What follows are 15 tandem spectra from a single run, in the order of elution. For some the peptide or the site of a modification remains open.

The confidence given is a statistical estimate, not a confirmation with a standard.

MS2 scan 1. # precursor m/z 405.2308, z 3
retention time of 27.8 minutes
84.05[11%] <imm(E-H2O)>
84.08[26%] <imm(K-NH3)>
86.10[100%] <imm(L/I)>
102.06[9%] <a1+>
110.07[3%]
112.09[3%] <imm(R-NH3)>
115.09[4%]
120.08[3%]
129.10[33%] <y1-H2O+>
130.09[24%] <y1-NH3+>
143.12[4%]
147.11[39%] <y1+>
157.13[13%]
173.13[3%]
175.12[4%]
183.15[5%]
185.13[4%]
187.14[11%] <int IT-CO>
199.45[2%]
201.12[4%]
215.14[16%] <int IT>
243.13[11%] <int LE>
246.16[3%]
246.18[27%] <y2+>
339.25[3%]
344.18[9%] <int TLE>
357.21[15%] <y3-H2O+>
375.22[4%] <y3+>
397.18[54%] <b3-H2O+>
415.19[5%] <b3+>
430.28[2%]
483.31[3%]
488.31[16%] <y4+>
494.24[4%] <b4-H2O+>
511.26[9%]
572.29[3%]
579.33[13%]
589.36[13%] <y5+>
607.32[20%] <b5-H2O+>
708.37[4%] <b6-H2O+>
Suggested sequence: EERPITLEVK
Conf.: secure

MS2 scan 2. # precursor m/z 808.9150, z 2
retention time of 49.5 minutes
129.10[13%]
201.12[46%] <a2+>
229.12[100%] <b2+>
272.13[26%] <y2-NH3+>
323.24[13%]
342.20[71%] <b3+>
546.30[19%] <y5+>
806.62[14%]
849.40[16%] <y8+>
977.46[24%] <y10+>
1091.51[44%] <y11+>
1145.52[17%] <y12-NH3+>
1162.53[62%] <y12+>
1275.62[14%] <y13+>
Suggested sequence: DIIIANGASTDSGINR
Conf.: probable

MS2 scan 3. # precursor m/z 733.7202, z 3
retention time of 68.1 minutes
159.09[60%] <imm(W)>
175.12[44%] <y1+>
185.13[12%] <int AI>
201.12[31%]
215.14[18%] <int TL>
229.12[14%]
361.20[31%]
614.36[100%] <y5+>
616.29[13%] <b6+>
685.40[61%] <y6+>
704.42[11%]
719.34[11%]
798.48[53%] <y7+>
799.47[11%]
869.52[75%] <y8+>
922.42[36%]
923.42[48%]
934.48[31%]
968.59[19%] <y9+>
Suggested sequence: TDKDGVWVDSQVAIAPTLQR
Conf.: probable

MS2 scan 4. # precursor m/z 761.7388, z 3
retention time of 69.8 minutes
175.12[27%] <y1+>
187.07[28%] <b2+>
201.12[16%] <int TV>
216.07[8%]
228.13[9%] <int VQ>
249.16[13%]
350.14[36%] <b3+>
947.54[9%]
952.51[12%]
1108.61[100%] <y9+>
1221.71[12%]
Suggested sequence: GEYLGDTVQVIPHITDEIKR
Conf.: probable

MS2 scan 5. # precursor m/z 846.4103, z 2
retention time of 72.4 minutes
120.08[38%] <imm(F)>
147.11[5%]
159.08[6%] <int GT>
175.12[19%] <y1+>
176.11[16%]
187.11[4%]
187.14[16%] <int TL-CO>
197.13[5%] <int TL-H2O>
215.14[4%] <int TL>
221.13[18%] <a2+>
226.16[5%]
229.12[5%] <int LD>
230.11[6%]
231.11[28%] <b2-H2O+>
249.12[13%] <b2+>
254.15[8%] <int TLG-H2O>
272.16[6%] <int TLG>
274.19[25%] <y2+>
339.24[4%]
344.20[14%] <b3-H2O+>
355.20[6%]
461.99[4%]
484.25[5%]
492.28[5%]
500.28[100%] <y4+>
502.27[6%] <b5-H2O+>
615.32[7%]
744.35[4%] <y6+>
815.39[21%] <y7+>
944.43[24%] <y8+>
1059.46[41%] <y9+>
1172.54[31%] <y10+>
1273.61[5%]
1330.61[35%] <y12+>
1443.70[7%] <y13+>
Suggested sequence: FTLGTLDEAEDPEVR
Conf.: secure

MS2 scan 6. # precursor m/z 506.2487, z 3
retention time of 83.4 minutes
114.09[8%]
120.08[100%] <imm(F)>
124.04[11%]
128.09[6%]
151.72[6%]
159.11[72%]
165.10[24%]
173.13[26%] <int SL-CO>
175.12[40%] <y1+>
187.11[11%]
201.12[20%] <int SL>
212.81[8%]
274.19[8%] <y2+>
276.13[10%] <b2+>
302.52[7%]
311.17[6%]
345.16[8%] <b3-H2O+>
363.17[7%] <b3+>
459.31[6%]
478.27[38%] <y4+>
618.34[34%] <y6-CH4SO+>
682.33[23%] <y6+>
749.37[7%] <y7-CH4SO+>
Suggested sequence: FQSLVEMGM(+15.99)GFVR
Conf.: secure

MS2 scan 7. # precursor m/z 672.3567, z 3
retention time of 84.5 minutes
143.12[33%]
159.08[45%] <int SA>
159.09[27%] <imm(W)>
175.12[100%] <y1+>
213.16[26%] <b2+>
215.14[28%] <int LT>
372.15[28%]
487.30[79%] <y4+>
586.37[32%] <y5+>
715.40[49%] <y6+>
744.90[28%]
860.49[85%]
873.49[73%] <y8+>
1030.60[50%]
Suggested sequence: VLTWNTAGEAVSAEVIAQR
Conf.: probable

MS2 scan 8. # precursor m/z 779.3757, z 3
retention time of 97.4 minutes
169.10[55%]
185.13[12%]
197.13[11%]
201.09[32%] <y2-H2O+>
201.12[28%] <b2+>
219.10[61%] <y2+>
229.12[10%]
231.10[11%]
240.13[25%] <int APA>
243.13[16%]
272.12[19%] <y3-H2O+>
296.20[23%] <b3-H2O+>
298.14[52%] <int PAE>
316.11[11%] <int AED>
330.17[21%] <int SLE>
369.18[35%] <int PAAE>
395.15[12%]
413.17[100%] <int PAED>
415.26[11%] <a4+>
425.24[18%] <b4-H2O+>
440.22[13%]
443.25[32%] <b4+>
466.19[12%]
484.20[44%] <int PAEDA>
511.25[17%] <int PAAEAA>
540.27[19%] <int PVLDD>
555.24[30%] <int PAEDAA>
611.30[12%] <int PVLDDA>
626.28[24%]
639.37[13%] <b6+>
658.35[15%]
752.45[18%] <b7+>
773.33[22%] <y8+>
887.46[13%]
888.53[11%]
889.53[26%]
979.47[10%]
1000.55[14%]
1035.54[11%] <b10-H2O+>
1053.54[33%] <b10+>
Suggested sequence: LSLEPVLDDAPAAEAAPAEDAAAE
Conf.: probable

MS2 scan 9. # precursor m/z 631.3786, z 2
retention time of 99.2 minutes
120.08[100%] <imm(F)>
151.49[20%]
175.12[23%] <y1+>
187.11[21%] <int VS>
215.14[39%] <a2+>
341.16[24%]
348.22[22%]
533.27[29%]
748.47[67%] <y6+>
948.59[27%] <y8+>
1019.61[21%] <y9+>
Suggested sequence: ELATVSFLILR
Conf.: probable

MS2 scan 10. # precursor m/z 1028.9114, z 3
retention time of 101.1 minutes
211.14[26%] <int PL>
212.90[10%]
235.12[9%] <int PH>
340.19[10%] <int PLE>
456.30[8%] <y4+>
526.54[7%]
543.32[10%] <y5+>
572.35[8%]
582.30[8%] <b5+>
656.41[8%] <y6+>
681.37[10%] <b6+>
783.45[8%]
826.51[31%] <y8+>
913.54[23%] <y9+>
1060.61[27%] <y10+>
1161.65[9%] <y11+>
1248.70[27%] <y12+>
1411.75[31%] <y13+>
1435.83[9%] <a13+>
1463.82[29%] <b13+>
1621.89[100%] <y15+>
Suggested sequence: IAPHYVKPLETTIPIYSTFSGILSAPLR
Conf.: probable

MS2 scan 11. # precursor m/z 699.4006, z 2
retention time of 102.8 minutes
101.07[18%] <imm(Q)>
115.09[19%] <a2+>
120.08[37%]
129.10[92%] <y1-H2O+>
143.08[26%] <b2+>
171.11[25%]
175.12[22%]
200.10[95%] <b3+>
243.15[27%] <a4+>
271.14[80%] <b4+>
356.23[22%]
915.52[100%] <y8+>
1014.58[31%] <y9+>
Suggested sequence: AAGALVGDILQELK
Conf.: probable

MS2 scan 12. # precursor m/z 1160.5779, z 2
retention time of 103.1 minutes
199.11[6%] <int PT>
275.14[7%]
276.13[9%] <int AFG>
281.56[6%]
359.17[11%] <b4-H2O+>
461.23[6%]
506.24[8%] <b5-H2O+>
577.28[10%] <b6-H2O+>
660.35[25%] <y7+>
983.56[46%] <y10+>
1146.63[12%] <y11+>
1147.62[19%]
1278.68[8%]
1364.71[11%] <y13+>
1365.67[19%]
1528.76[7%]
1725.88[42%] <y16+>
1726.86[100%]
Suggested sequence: TAFGFAPTYSMYPLIAQGTGAR
Conf.: uncertain

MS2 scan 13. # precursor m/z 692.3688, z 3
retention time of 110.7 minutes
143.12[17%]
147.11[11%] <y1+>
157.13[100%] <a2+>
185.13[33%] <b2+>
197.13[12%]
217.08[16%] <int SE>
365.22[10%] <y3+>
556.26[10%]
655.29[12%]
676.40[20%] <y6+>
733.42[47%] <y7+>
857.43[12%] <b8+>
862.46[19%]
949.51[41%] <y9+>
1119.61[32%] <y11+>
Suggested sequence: AIDDDLTLVGLSEGPTLAFK
Conf.: probable

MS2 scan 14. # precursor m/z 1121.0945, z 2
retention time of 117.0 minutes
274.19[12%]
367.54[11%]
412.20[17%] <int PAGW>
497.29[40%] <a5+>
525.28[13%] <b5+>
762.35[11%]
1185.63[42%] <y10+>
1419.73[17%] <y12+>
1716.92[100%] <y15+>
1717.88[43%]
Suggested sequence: LPAGWPSLSFPLQWQGSTLR
Conf.: uncertain

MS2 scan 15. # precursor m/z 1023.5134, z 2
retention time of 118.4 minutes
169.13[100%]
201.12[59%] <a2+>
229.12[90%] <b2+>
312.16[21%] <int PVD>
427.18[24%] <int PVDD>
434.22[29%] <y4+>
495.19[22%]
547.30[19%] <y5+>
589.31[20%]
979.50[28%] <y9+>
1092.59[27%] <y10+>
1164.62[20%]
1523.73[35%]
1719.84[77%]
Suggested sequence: EVVPVDDEALDFAVIAMGR
Conf.: probable

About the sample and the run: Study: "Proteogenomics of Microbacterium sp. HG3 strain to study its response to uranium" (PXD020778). The material is from Microbacterium sp. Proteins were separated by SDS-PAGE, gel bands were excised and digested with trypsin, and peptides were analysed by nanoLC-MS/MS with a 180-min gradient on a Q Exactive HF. Sample conditions: strain: HG3. Digestion protease: trypsin. Mass spectrometer used: Q Exactive HF.